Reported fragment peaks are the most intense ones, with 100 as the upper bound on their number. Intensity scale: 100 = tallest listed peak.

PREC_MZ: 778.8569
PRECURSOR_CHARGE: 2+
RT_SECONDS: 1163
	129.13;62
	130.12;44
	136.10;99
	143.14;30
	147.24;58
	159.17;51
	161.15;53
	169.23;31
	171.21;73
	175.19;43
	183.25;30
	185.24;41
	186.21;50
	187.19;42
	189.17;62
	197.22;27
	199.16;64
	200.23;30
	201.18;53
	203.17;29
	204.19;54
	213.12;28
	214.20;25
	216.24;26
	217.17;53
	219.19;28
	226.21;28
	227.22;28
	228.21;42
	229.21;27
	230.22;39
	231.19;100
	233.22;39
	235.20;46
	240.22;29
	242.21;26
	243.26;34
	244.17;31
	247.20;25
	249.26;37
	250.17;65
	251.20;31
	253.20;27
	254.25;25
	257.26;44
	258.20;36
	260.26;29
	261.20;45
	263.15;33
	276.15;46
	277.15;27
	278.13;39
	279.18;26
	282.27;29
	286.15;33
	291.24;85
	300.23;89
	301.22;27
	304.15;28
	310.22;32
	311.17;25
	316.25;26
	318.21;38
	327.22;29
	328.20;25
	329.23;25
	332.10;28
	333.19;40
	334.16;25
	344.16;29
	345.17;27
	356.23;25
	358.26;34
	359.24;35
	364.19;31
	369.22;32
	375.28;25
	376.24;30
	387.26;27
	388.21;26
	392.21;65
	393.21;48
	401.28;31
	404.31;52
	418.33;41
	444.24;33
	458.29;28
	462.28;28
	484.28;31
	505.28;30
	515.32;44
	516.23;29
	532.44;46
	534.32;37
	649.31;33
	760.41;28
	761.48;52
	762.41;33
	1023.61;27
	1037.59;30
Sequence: TSESEDFTQQISGK - 99%
Modifications: none; Precursor error: -0.6 ppm; Neutral mass: 1555.699 Da; Order not fixed by the main ion series: T1-S2, S4-E5, T8-Q9
Marked peaks:
* 147.24 = y1
* 204.19 = y2
* 291.24 = y3
* 404.31 = y4
* 532.44 = y5
* 761.48 = y7
* 1023.61 = y9
* 189.17 = b2
* 318.21 = b3
* 534.32 = b5
* 649.31 = b6
* 129.13 = y1-H2O
* 186.21 = y2-H2O
* 300.23 = b3-H2O
* 161.15 = a2
* 387.26 = b4-H2O or y4-NH3
* 762.41 = y7 isotope

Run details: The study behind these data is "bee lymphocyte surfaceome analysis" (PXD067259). The sample comes from Apis mellifera. Sample details: material: hemocytes; extract: cell-surface tryptic shaving peptides. The sample was digested using trypsin. The instrument was Orbitrap Exploris 240, and the fragmentation method was HCD. Expect fragment mass errors of up to 0.5 m/z.